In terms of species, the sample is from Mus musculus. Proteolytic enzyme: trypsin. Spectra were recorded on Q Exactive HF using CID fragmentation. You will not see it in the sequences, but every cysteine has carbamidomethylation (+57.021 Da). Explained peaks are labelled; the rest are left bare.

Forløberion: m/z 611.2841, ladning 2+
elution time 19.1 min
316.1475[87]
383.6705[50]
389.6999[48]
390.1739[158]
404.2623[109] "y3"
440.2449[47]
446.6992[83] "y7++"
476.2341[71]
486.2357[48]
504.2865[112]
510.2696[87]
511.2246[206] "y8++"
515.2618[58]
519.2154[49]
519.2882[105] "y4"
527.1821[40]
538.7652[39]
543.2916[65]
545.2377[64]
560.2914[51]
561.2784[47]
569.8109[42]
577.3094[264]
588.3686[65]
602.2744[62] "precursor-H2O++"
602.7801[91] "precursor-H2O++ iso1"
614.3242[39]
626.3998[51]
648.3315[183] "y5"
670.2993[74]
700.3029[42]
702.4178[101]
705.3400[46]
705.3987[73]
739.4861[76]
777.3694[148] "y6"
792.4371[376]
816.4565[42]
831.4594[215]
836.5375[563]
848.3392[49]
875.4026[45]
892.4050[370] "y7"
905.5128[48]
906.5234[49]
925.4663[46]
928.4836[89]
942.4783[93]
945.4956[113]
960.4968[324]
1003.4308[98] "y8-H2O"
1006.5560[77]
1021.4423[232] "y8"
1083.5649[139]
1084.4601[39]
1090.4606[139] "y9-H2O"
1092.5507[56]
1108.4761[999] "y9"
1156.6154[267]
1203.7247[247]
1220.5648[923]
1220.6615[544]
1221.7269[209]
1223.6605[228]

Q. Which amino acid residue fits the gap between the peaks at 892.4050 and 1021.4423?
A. The observed gap, 129.0373, agrees with the residue mass of glutamate (E), 129.0426.

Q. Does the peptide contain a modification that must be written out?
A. Modifications to report: none.

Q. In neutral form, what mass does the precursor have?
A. First m/z − 1.00728, then × 2: 1220.554 Da.

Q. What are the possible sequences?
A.
  LSEDEEDTKR (confidence 99%)

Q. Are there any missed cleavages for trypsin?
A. Missed cleavages: 1; C-terminal to K9.